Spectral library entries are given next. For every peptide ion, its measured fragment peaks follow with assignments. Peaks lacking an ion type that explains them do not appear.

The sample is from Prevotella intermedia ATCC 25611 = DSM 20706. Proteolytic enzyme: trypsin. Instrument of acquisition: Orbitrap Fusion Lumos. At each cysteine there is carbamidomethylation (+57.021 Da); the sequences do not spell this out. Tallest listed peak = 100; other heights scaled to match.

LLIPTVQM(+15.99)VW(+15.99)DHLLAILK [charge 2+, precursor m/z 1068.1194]
110.071 4 immonium H
129.102 28 y1-H2O
130.086 7 y1-NH3
147.113 22 y1
199.180 61 a2
227.175 100 b2
260.197 26 y2
280.166 23 int. PTV-H2O
298.176 13 int. PTV
340.259 8 b3
373.281 15 y3
375.170 13 int. VQM(+15.99)
426.234 15 int. PTVQ
444.318 17 y4
557.405 14 y5
573.269 15 int. PTVQM(+15.99)
670.488 13 y6
672.336 23 int. PTVQM(+15.99)V
807.541 10 y7
898.489 13 y15^2+
922.569 10 y8
1106.635 68 y9-H2O
1124.643 17 y9
1223.711 10 y10
1306.750 13 y11-CH4SO
1481.787 11 y12-NH3
1731.985 10 y15-CH4SO
1732.985 16 y15-CH4SO isotope
Probability: 0.90

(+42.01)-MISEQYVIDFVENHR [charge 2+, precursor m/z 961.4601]
120.080 17 immonium F
136.076 15 immonium Y
174.058 15 b1
175.119 57 y1
259.148 100 a2
287.142 25 b2
312.177 15 y2
374.174 26 b3
503.220 19 b4
555.262 19 y4
801.401 64 y6
916.432 44 y7
1029.512 40 y8
1128.567 21 y9
1129.577 23 y9 isotope
1291.646 39 y10
1635.792 30 y13
1636.784 42 y13 isotope
Probability: 0.90

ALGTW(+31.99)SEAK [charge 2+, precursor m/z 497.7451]
84.080 11 immonium K-NH3
86.096 49 immonium L/I
129.102 19 y1-H2O
130.086 2 y1-NH3
131.081 2 int. GT-CO
147.113 7 y1
157.133 100 a2
159.076 3 int. GT
185.128 23 b2
200.139 2 y2-H2O
218.150 12 y2
347.192 3 y3
359.134 4 int. GTW(+31.99)-H2O
377.145 3 int. GTW(+31.99)
396.680 4 y7-H2O^2+
434.225 8 y4
435.151 2 int. W(+31.99)SE
453.220 5 y8-H2O^2+
635.267 6 y5-NH3
652.292 9 y5
753.334 17 y6
792.350 13 y7-H2O
810.361 86 y7
923.443 3 y8
Probability: 0.90